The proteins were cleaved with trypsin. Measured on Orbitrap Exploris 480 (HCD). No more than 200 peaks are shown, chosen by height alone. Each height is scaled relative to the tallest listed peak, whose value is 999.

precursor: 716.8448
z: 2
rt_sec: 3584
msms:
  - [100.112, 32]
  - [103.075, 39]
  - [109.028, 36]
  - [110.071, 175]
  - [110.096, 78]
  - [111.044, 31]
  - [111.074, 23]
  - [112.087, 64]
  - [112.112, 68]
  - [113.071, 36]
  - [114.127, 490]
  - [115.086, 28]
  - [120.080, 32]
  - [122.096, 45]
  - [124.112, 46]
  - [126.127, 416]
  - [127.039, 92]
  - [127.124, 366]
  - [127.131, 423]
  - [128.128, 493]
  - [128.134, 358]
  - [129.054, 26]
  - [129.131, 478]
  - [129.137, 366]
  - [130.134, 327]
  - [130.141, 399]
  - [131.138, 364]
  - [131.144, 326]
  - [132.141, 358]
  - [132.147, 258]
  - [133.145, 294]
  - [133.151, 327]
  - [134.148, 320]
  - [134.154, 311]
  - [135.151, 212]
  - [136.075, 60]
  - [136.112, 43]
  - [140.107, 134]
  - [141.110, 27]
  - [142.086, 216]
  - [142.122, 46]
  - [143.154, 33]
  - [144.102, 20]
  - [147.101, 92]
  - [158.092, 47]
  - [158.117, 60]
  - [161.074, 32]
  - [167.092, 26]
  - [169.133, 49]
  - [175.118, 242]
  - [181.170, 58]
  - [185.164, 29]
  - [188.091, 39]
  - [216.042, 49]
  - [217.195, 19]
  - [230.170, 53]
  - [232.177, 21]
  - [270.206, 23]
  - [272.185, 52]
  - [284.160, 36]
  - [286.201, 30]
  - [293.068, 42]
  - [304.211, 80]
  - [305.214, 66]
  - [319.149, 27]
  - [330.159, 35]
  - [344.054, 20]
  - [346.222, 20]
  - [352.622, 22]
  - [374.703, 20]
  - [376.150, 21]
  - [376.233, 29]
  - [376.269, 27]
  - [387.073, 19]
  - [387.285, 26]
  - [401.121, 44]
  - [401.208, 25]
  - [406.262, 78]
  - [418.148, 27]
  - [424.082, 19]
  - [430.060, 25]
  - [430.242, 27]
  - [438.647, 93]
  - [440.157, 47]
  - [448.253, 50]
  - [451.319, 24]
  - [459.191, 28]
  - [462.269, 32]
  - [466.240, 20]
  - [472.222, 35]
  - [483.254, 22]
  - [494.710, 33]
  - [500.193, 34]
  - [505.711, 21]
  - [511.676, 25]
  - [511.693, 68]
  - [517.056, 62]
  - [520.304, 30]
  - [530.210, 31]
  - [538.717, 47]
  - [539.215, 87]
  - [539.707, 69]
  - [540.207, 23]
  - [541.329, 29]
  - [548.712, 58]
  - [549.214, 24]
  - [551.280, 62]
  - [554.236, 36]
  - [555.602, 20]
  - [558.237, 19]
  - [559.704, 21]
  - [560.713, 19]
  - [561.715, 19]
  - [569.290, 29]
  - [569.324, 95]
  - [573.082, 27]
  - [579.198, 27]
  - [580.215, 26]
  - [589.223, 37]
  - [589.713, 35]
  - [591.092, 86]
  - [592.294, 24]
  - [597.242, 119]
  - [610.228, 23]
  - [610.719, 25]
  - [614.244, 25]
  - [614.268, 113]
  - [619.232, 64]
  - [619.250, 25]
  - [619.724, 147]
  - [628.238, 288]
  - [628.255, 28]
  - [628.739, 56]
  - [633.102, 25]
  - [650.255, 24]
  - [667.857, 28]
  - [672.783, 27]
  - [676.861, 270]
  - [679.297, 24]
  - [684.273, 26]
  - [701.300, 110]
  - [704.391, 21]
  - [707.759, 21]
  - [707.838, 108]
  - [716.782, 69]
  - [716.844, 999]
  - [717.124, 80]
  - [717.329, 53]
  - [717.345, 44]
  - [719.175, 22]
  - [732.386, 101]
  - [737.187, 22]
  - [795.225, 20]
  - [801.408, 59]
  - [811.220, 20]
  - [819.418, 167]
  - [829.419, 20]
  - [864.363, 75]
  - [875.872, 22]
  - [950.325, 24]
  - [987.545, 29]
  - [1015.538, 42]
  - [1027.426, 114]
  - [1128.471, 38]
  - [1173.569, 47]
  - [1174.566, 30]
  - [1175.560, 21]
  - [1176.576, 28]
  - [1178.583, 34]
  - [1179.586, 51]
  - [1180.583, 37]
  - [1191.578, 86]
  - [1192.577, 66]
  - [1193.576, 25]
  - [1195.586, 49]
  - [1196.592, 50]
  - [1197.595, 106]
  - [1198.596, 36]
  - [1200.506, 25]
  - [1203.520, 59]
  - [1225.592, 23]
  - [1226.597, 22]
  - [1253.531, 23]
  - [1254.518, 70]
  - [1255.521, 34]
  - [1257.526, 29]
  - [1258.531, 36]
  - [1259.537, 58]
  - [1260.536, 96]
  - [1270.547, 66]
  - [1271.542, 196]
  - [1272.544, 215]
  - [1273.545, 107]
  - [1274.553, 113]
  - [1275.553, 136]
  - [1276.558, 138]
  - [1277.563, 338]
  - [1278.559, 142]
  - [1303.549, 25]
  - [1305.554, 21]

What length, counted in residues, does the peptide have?
8 residues.

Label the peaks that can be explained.
immonium R-NH3 = 112.09 | reporter = 126.13 | reporter = 127.12 | reporter = 127.13 | reporter = 128.13 | reporter = 128.13 | reporter = 129.13 | reporter = 129.14 | reporter = 130.13 | reporter = 130.14 | reporter = 131.14 | reporter = 131.14 | reporter = 132.14 | reporter = 132.15 | reporter = 133.15 | reporter = 133.15 | reporter = 134.15 | reporter = 134.15 | reporter = 135.15 | immonium Y = 136.08 | y1-NH3+ = 158.09 | y1+ = 175.12 | immonium Y(ph) = 216.04 | int(SPV) = 284.16 | cleaved tag = 305.21 | y2-NH3+ = 401.12 | b1+ = 406.26 | y2+ = 418.15 | int(PVY(+79.97)) = 440.16 | y3-NH3+ = 500.19 | a2+ = 541.33 | b2+ = 569.32 | y4-NH3+ = 597.24 | y4+ = 614.27 | precursor-H3PO4++ = 667.86 | y5-NH3+ = 684.27 | y5+ = 701.30 | a3+ = 704.39 | precursor-H2O++ = 707.84 | precursor++ = 716.84 | precursor++ isotope = 717.35 | b3+ = 732.39 | b4-H2O+ = 801.41 | b4+ = 819.42 | y6+ = 864.36 | a6+ = 987.55 | b6+ = 1015.54 | y7+ = 1027.43

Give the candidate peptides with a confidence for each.
1. (+304.21)-TYYSPVY(+79.97)R - 99%